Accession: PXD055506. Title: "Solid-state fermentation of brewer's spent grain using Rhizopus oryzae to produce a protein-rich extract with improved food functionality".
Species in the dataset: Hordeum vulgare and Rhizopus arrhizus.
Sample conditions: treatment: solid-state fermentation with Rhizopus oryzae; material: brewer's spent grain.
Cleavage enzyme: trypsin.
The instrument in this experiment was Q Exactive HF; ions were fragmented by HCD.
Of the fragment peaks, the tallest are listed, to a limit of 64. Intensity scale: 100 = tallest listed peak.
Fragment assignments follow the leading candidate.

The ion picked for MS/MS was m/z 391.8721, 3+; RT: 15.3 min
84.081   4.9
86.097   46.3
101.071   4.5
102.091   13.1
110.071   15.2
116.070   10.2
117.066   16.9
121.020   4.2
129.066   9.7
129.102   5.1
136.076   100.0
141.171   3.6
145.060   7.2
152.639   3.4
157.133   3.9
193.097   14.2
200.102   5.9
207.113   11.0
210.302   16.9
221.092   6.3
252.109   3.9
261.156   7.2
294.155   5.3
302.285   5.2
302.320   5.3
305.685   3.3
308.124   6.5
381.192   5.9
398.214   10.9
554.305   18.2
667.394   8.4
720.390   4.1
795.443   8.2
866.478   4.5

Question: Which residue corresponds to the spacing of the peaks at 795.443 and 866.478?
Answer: The match is alanine (A): gap 71.035, residue mass 71.037.

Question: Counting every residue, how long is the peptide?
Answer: The peptide is 12 residues long.

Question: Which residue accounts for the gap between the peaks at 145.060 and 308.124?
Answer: The gap is 163.064, which matches tyrosine (Y), residue mass 163.063.

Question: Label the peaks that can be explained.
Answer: 136.076 imm. Y; 86.097 imm. L/I; 554.305 y5; 117.066 a2; 110.071 imm. H; 193.097 internal GY-CO; 398.214 y3; 129.066 internal AG; 667.394 y6; 795.443 y8; 145.060 b2; 261.156 y2; 308.124 b3; 221.092 internal GY; 381.192 y3-NH3; 200.102 internal AGA; 294.155 internal GVH; 129.102 y1-H2O; 84.081 imm. K-NH3; 866.478 y9; 101.071 internal AG-CO; 252.109 internal HN

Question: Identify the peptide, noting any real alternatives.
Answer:
- SGYAGALGVHNK (confident)